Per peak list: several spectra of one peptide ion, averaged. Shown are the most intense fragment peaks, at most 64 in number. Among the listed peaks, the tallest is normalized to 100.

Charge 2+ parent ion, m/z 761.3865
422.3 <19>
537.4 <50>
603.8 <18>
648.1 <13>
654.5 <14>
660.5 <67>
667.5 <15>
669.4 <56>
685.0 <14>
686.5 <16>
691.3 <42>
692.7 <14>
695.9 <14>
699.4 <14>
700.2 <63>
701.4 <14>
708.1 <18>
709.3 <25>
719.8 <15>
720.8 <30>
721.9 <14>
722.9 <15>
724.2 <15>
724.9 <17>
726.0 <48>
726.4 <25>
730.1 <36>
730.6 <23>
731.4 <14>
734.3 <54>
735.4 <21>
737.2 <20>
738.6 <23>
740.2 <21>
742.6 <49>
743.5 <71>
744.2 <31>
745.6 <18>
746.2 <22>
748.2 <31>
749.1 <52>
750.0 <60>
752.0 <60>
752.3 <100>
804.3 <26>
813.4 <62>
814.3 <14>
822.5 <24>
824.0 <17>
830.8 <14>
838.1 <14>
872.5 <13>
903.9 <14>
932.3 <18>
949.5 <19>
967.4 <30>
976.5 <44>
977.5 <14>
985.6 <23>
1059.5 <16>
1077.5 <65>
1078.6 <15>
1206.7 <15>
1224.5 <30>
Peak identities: 422.3 y3 | 537.4 y4 | 669.4 y10(2+) | 691.3 b6-18 | 700.2 y5 | 709.3 b6 | 752.3 precursor-18(2+) | 813.4 y6 | 814.3 y6 M+1 | 822.5 b7 | 967.4 b8-18 | 976.5 y7 | 977.5 y7 M+1 | 985.6 b8 | 1059.5 y8-18 | 1077.5 y8 | 1078.6 y8 M+1 | 1224.5 y9
Sequences that fit: {"LALM[Oxidation]TYLYDFQK": "near certain, 99%"}
Mods: oxidation on M4 | Calculated mass: 1520.7585 Da | Share of listed intensity explained: 37% | Bonds covered: 8 of 11 | Protein: Uncharacterized oxidoreductase pbr1 (pbr1, O13822) | Order not fixed by the main ion series: L1-A2, F10-K12

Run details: This one is from Schizosaccharomyces pombe. Fragmented by CID. Expect fragment mass errors of up to 0.5 m/z.